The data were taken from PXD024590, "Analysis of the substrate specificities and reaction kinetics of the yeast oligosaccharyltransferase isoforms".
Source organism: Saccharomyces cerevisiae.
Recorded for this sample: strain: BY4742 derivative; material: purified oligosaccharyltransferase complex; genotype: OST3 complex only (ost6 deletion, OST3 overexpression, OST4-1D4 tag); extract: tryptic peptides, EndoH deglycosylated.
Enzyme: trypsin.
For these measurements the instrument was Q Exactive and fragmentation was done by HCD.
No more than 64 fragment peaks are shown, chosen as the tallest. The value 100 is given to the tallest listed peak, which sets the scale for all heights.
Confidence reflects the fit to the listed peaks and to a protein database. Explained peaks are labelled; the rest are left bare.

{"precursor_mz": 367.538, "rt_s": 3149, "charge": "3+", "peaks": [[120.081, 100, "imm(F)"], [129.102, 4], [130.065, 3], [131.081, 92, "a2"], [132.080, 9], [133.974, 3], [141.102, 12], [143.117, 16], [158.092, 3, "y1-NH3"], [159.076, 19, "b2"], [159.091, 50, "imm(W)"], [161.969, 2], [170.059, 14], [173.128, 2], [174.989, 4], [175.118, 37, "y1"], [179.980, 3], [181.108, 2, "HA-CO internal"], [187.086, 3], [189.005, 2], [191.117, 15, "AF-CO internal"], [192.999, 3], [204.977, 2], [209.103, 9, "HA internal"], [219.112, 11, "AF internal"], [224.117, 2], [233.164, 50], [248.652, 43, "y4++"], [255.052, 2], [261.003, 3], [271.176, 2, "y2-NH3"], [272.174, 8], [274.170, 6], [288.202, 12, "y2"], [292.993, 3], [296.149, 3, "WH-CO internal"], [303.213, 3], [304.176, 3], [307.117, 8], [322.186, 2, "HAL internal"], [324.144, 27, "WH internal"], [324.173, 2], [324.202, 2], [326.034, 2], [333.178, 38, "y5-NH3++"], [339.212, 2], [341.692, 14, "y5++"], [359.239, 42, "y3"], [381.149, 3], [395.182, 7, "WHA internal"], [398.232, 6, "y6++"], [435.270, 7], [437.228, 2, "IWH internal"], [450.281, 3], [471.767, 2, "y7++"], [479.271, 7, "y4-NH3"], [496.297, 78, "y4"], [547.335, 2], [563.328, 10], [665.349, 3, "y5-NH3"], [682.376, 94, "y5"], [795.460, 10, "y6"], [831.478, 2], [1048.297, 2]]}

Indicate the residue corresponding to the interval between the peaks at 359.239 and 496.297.
A difference of 137.058 is observed; it matches histidine (H), residue mass 137.059.

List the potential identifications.
SAFIWHALR
Estimated probability: 0.99

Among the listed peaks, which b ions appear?
b2.

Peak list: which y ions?
y1, y2, y3, y4, y5, y6 and y7.

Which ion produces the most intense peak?
The ion imm(F) gives the peak at m/z 120.081; it corresponds to the immonium ion of phenylalanine.

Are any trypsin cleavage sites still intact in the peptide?
Missed sites: 0.